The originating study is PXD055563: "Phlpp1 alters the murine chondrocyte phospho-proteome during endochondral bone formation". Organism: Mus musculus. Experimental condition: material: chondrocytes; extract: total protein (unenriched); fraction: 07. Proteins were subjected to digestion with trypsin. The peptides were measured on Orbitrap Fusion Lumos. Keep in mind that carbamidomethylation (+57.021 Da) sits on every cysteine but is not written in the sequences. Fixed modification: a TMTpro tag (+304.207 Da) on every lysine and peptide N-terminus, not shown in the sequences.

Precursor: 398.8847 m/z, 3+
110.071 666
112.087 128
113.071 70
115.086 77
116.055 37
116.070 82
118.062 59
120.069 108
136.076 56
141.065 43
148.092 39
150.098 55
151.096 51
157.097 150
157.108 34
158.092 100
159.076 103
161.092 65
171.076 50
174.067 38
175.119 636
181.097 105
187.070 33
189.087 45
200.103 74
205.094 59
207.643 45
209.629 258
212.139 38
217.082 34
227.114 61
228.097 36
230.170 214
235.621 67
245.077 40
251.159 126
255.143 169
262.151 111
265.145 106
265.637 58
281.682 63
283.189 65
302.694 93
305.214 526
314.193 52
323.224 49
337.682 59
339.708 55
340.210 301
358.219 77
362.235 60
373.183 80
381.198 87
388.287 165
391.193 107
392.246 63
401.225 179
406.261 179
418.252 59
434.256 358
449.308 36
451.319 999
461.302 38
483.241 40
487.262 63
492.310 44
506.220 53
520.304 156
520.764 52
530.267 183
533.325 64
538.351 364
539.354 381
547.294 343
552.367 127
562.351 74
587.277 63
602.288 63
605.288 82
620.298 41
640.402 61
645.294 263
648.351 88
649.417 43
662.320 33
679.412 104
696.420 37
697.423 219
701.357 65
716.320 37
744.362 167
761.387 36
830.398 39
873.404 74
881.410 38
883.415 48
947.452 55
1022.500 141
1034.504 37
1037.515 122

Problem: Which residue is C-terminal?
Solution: R (arginine).

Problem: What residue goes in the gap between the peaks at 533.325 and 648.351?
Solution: Gap: 115.026 | Match: aspartate (D) | Residue mass: 115.027

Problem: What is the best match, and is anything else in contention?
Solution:
#1 EVDESRR, 99%

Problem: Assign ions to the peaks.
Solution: {"112.087": "imm R-NH3", "157.108": "y1-H2O", "158.092": "y1-NH3", "175.119": "y1", "209.629": "y3++", "265.145": "y4-H2O++", "265.637": "y4-NH3++", "305.214": "intact tag", "314.193": "y2-NH3", "373.183": "int(ESR)", "381.198": "y6++", "401.225": "y3-NH3", "406.261": "a1", "418.252": "y3", "434.256": "b1", "530.267": "y4-NH3", "533.325": "b2", "547.294": "y4", "645.294": "y5-NH3", "648.351": "b3", "662.320": "y5", "744.362": "y6-NH3", "761.387": "y6"}

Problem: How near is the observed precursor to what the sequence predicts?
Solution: The deviation from the calculated m/z of 398.8848 is -0.2 ppm.

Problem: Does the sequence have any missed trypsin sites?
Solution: The enzyme failed to cut after R6, giving a count of 1.